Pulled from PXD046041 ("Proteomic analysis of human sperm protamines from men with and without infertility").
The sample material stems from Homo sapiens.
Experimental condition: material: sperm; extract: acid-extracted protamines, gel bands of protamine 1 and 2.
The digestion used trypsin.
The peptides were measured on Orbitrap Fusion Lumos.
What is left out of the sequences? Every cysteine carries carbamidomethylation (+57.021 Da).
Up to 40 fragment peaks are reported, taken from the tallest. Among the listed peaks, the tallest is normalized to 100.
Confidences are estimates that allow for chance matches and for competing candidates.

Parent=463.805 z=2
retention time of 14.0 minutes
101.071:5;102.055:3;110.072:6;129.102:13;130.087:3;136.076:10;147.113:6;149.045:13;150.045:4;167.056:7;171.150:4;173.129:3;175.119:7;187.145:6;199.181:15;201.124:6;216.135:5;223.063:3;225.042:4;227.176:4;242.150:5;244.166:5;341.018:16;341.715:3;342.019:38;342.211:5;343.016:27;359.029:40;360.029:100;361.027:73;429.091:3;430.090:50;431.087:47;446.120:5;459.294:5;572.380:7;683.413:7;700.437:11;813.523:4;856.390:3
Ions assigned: 147.113: y1+, 244.166: y2+, 459.294: y4+, 572.380: y5+, 700.437: y6+, 813.523: y7+, 227.176: b2+, 129.102: y1-H2O+, 130.087: y1-NH3+, 683.413: y6-NH3+, 341.715: y6-H2O++, 342.211: y6-NH3++, 199.181: a2+, 101.071: immonium Q
Best match: ILQLSKPK (probable, 90%)
Elemental formula: C43H79N11O11
Backbone bonds with an ion: 6 of 7
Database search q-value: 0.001
Protein: Sperm microtubule associated protein 2 (SPMAP2, Q9P2T0)
Taxon: Homo sapiens
Precursor neutral mass: 925.595 Da
Order not shown by the fragments: S5-K6